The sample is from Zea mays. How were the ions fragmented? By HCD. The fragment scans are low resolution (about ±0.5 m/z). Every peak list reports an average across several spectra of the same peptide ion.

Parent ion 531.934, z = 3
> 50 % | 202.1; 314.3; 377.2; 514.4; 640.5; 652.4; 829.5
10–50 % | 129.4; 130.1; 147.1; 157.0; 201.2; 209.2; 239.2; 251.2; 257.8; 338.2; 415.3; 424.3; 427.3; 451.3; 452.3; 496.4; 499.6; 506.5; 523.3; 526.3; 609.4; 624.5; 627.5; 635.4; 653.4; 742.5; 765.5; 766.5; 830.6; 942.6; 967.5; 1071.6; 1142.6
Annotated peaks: {"y1 +K": 147.1, "y3 +TE": 377.2, "y4 +H": 514.4, "y4++": 257.8, "y5 +L": 627.5, "y5++": 314.3, "y6 +D": 742.5, "y7 +S": 829.5, "y7++": 415.3, "y8 +I": 942.6, "y9 +E": 1071.6, "y10 +A": 1142.6, "y11++ +H": 640.5, "b2 +SN": 202.1, "b4 +LH": 452.3, "b5 +A": 523.3, "b6 +E": 652.4, "b7 +I": 765.5, "b9 +SD": 967.5, "y1-NH3": 130.1, "b6-NH3": 635.4, "a4": 424.3, "a6": 624.5, "b11++ or y5-H2O": 609.4, "parent-H2O+++": 526.3, "b6 iso1": 653.4, "y7 iso1": 830.6}
Match: SNLHAEISDLHTEK [secure, 99%]
PTMs: none; Molecular formula: C67H108N20O25; Monoisotopic mass: 1592.7794 Da; Bond coverage: 11 of 13; Order not shown by the fragments: S1-N2, T12-E13